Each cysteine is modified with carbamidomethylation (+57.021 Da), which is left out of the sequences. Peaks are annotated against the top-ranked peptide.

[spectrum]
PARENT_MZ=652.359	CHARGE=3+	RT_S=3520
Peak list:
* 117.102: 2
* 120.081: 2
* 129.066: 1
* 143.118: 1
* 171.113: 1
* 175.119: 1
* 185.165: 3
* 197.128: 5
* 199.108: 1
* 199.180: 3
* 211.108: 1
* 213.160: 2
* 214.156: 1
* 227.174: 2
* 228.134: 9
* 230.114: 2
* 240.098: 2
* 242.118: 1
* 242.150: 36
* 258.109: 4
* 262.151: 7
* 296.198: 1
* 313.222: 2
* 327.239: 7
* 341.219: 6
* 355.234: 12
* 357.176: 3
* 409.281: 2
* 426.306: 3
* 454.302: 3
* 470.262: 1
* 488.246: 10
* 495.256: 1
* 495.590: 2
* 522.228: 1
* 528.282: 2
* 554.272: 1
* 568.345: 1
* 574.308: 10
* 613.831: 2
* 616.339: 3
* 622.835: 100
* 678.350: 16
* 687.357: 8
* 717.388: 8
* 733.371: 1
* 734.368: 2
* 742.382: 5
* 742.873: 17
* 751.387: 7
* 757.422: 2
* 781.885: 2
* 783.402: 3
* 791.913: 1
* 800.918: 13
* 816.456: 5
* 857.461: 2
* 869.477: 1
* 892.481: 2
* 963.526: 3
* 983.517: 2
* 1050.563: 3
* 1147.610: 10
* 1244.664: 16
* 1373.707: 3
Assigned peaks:
| m/z | ion |
|---|---|
| 622.835 | y11++ |
| 242.150 | b3 |
| 742.873 | y13-NH3++ |
| 678.350 | y12-H2O++ |
| 1244.664 | y11 |
| 800.918 | y14++ |
| 355.234 | b4 |
| 1147.610 | y10 |
| 574.308 | y10++ |
| 488.246 | y4 |
| 228.134 | internal VQ |
| 687.357 | y12++ |
| 717.388 | y6 |
| 262.151 | y2 |
| 327.239 | a4 |
| 751.387 | y13++ |
| 341.219 | internal IVQ |
| 816.456 | y7 |
| 742.382 | y13-H2O++ |
| 258.109 | internal QE |
| 357.176 | internal VQE |
| 185.165 | internal IV-CO |
| 199.180 | internal LI-CO |
| 1373.707 | y12 |
| 1050.563 | y9 |
| 426.306 | a5 |
| 454.302 | b5 |
| 963.526 | y8 |
| 616.339 | y5 |
| 227.174 | internal LI |
| 230.114 | internal QE-CO |
| 120.081 | Imm-F |
| 613.831 | y11-H2O++ |
| 857.461 | y15++ |
| 528.282 | internal PPSFV |
| 213.160 | internal IV |
| 240.098 | internal QE-H2O |
| 791.913 | y14-H2O++ |
| 470.262 | internal IVQE |
| 214.156 | a3 |
| 129.066 | b2 |
| 175.119 | y1 |
Proposed peptide: GALIVQEPPSFVTKPESR [0.99]
Modified residues: none
Elemental formula: C88H143N23O27
Cleavages seen: 15 of 17
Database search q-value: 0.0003
Protein: Titin (Ttn, A0A8I5ZUN3)
Organism: Rattus norvegicus
Measured neutral mass: 1954.055 Da

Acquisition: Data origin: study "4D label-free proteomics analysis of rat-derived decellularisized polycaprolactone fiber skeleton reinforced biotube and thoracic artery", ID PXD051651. The specimen is from Rattus norvegicus. Recorded for this sample: material: decellularized polycaprolactone fiber reinforced biotube. The sample was digested using trypsin. Acquisition: HCD on Orbitrap Fusion.